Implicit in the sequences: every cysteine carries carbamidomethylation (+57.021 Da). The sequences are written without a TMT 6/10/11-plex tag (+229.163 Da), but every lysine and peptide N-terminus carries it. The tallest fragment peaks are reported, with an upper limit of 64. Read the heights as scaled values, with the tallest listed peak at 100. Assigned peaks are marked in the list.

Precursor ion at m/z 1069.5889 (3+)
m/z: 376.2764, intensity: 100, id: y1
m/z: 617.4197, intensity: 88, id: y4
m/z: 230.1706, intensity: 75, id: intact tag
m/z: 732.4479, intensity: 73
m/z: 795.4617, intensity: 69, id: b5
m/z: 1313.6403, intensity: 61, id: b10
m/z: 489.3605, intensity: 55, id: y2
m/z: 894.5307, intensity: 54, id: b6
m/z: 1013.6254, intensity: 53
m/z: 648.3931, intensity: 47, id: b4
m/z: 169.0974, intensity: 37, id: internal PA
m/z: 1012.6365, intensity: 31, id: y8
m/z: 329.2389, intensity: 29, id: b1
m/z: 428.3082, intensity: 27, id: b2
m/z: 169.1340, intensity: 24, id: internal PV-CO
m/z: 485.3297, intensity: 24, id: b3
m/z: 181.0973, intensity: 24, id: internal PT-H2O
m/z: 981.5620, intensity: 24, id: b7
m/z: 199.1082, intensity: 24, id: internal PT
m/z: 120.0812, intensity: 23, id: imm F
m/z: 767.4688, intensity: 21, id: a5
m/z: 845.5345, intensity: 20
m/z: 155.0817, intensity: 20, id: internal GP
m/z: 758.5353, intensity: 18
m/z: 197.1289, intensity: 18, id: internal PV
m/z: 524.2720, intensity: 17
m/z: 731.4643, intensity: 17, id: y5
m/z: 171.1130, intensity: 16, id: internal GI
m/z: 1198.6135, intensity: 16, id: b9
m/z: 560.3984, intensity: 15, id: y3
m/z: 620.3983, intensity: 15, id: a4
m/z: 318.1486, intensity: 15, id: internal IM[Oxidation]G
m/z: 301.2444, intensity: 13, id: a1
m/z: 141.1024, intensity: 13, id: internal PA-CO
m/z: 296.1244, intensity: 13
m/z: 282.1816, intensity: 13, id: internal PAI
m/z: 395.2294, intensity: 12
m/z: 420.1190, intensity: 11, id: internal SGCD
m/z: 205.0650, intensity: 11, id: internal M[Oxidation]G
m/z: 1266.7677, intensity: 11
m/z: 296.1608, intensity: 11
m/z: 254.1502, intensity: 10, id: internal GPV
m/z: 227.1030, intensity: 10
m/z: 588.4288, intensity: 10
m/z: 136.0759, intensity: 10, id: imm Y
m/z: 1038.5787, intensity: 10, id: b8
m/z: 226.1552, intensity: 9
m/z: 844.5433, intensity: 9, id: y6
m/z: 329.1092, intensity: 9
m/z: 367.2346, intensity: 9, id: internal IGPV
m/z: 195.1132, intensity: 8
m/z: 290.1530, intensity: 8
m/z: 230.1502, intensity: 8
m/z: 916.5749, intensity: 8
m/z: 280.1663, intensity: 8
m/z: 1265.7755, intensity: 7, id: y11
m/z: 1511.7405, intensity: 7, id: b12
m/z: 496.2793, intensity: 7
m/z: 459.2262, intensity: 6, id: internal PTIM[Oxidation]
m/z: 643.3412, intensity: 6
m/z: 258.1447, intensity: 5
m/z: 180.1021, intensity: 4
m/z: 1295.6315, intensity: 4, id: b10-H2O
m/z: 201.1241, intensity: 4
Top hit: VVGYFVSGCDPTIM[Oxidation]GIGPVPAINGALK
How sure: secure
Mods: oxidation on M14
Chemical formula: C140[13C]8H238N32[15N]2O40S2
Matched intensity: 77%
Organism: Mus musculus
Order taken from the database: P11-T12, I13-I16, G17-V19, P20-A21

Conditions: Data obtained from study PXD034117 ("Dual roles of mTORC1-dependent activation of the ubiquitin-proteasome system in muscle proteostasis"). Source organism: Mus musculus. Sample details: material: skeletal muscle. Digestion protease: trypsin. Instrument used: Q Exactive HF.